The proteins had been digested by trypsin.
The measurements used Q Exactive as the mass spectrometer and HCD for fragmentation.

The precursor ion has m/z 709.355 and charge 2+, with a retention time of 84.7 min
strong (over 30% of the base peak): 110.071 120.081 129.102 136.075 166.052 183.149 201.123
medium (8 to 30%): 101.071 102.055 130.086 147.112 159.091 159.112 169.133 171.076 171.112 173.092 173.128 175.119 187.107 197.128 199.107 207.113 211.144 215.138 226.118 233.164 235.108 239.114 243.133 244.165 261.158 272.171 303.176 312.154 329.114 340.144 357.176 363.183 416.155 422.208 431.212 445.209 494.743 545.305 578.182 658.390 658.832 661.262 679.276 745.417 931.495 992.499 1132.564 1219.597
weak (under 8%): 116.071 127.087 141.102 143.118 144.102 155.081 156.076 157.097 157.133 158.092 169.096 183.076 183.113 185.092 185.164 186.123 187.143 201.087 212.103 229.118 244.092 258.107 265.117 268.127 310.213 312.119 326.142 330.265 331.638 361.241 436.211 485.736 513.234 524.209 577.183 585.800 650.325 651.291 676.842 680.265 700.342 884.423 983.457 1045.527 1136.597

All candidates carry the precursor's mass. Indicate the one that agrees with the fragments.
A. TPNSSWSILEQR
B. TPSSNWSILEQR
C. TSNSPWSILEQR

B fits best. Count the b and y ions that match: 9 for A, 11 for B and 7 for C.

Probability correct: 99%
Identified fragments:
| m/z | ion |
|---|---|
| 101.071 | Imm-Q |
| 102.055 | Imm-E |
| 158.092 | y1-NH3+ |
| 159.091 | Imm-W |
| 171.112 | a2+ |
| 175.119 | y1+ |
| 199.107 | b2+ |
| 268.127 | b3-H2O+ |
| 303.176 | y2+ |
| 545.305 | y4+ |
| 650.325 | y11-NH3++ |
| 658.390 | y5+ |
| 658.832 | y11++ |
| 700.342 | precursor-H2O++ |
| 745.417 | y6+ |
| 931.495 | y7+ |
| 1045.527 | y8+ |
| 1132.564 | y9+ |
| 1219.597 | y10+ |